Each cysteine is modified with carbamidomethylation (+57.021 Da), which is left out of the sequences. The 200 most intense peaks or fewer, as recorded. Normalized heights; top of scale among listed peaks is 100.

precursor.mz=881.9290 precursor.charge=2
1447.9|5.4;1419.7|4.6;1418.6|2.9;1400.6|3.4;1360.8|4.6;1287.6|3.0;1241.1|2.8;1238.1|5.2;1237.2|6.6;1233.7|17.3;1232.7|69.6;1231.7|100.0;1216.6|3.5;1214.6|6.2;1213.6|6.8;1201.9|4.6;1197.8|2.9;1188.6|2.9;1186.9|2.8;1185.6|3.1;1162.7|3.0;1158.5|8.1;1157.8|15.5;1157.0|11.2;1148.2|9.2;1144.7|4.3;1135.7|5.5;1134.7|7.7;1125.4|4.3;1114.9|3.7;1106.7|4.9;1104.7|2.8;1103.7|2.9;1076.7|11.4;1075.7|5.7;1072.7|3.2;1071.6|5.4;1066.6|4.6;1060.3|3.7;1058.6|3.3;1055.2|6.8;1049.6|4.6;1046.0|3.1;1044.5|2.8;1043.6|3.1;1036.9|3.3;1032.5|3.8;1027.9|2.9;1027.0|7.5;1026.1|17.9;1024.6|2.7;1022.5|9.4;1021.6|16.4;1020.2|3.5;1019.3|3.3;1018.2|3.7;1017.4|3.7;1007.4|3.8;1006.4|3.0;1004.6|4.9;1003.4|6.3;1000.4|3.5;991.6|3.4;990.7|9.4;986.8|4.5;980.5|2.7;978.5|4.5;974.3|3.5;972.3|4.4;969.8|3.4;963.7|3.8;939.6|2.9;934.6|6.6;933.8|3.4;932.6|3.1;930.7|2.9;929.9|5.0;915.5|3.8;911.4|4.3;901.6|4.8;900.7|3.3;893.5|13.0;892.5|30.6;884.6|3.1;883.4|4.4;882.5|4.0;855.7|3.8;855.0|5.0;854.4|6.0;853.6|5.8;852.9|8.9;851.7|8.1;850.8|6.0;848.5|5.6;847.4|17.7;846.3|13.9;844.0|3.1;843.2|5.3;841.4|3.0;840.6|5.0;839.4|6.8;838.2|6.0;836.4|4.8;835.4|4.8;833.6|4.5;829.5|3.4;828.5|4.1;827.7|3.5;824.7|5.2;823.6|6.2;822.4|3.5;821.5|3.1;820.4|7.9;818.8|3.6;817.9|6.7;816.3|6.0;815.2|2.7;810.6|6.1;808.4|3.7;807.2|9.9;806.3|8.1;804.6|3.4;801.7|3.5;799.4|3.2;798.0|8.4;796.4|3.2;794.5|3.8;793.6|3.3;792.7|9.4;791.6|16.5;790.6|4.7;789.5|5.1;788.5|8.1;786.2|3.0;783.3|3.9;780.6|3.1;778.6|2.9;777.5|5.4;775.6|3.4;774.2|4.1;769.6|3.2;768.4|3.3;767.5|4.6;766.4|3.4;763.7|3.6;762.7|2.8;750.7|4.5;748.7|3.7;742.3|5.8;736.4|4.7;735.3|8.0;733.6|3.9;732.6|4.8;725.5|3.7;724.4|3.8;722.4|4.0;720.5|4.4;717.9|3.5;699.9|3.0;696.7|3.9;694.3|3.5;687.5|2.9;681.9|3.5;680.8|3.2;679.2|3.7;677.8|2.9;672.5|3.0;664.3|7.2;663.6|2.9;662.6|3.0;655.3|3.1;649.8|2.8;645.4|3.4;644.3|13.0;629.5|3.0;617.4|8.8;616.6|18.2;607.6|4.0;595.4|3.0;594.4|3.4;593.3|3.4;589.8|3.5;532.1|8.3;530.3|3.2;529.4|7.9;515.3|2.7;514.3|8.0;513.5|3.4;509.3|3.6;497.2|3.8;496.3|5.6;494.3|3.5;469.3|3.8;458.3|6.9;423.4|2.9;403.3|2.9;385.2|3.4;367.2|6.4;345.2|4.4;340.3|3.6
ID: EGESEPLETFDAIVAR - 99%
Calculated monoisotopic mass: 1761.8421 Da; Precursor error: +0.8 ppm; Matched intensity: 29%; Bonds covered: 9 of 15; Observed mass: 1761.843 Da
Peak identities: 345.2 [y3], 458.3 [y4], 529.4 [y5], 644.3 [y6], 791.6 [y7], 892.5 [y8], 1021.6 [y9], 1231.7 [y11], 616.6 [y11++], 1360.8 [y12], 403.3 [b4], 532.1 [b5], 742.3 [b7], 1418.6 [b13], 385.2 [b4-H2O], 1400.6 [b13-H2O], 530.3 [y5 iso1], 645.4 [y6 iso1], 792.7 [y7 iso1], 893.5 [y8 iso1], 1022.5 [y9 iso1], 1232.7 [y11 iso1]

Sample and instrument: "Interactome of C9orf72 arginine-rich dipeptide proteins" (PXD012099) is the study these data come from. The biological material was derived from Drosophila melanogaster. Sample details: material: brain (adult neurons); genotype: elavGS-driven polyPR (90-100 repeats) with GSTAP tag; treatment: bait: polyPR; extract: tandem affinity purification (GSTAP). The proteins underwent trypsin digestion. Data were collected with CID fragmentation on LTQ Orbitrap Velos. Fragment m/z values are accurate only to about 0.5.